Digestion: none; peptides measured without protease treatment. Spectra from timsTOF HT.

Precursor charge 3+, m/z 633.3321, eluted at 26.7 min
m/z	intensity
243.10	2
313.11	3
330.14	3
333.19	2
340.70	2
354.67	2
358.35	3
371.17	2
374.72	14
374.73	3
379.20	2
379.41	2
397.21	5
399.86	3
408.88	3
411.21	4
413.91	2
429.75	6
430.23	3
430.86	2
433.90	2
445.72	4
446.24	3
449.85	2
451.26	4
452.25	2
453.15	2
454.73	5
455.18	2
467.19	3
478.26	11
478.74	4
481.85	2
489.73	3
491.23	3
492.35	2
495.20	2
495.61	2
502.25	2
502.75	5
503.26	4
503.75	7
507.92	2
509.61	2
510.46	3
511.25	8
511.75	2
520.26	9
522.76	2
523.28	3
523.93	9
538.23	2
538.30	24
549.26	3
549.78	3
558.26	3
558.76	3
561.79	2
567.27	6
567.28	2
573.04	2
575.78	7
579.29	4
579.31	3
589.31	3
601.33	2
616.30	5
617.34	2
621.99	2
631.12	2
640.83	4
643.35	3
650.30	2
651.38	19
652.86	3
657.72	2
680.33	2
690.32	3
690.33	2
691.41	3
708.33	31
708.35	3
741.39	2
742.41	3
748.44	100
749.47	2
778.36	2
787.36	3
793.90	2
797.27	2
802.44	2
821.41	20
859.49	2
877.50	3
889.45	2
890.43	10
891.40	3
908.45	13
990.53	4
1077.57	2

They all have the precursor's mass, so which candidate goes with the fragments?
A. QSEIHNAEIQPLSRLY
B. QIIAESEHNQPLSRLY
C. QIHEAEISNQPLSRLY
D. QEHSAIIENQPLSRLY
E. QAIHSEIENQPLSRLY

QIHEAEISNQPLSRLY, choice C. Ion matches (b and y): 7 for A, 10 for B, 17 for C, 10 for D and 10 for E.

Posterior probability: 0.98
Matched peaks: 330.14: int SNQ; 354.67: b6^2+; 374.72: y6^2+; 379.20: b3; 411.21: b7^2+; 429.75: y7-H2O^2+; 430.23: y7-NH3^2+; 445.72: b8-H2O^2+; 451.26: y3; 454.73: b8^2+; 467.19: int HEAE; 502.75: b9-H2O^2+; 511.75: b9^2+; 538.30: y4; 567.27: b10-NH3^2+; 575.78: b10^2+; 579.29: b5; 651.38: y5; 690.32: b6-H2O; 708.33: b6; 748.44: y6; 793.90: b14-NH3^2+; 821.41: b7; 890.43: b8-H2O; 908.45: b8; 990.53: y8; 1077.57: y9